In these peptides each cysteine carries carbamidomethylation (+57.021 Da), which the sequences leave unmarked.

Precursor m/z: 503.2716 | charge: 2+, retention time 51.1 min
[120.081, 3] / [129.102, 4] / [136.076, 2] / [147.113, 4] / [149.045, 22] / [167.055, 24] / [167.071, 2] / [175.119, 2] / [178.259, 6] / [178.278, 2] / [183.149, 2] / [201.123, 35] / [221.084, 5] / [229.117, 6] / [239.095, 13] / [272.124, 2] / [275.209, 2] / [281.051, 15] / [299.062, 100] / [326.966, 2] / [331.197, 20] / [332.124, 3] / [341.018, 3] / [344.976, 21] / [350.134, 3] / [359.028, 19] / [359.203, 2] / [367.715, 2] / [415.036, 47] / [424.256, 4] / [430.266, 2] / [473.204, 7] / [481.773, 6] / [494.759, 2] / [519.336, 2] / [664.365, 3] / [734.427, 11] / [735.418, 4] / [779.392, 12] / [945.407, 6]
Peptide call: [Carbamyl]-DLSQMLKK
ID confidence: 40%
Measured neutral mass: 1004.529 Da
Fragment annotation:
129.102 → y1-H2O
147.113 → y1
272.124 → b2
275.209 → y2
359.203 → y6-NH3^2
367.715 → y6^2
424.256 → y7^2
494.759 → p-NH3^2
519.336 → y4
734.427 → y6

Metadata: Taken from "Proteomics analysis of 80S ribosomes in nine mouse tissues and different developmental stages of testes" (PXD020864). The sample originates from Mus musculus. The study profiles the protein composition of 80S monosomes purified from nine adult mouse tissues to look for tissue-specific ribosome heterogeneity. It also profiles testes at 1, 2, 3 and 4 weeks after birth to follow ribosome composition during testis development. Experimental condition: material: brain; time: adult; extract: 80S ribosome (monosome) proteins. The sample was digested using trypsin. Data were collected with HCD fragmentation on Orbitrap Fusion Lumos.